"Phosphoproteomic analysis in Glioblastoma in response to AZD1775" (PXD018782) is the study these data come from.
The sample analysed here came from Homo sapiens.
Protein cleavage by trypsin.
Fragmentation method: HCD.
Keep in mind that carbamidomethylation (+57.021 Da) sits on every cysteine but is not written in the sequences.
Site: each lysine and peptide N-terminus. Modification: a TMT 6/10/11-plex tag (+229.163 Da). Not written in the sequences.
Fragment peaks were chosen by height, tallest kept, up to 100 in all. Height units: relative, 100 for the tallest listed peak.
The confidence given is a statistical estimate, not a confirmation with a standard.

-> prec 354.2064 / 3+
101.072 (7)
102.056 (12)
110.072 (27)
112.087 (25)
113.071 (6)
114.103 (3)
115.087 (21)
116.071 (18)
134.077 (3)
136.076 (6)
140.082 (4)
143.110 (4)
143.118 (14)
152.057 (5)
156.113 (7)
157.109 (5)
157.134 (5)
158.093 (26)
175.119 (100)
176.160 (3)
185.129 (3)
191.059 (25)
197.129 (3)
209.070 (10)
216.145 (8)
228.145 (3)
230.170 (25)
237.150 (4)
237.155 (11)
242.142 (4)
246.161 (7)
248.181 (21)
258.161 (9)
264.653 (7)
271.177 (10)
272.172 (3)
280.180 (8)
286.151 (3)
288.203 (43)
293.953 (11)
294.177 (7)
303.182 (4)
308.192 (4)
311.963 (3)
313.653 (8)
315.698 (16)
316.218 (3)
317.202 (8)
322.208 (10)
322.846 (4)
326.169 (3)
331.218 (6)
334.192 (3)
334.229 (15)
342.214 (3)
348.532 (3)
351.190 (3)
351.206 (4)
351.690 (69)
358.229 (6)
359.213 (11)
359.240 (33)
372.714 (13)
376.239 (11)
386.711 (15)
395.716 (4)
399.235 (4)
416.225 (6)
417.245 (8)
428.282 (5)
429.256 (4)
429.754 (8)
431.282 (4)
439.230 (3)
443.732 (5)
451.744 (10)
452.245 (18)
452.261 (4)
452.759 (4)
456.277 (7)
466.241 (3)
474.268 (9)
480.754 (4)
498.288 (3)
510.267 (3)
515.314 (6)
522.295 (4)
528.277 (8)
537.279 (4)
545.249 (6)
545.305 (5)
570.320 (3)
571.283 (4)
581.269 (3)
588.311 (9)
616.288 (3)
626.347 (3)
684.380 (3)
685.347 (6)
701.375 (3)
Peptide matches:
* SRNDAIR - tentative
* SRNDALR - tentative
Neutral mass: 1059.597 Da
Matched peaks (first sequence):
- 175.119: y1
- 351.690: b4++
- 288.203: y2
- 359.240: y3
- 158.093: y1-NH3
- 230.170: intact tag
- 112.087: imm. R-NH3
- 237.155: b2++
- 271.177: y2-NH3
- 588.311: y5
- 474.268: y4
- 317.202: b1
- 456.277: b2-NH3
- 294.177: b3++
- 685.347: b4-NH3
- 157.109: y1-H2O
- 571.283: y5-NH3
- 348.532: precursor-NH3+++
- 570.320: b3-NH3
- 342.214: y3-NH3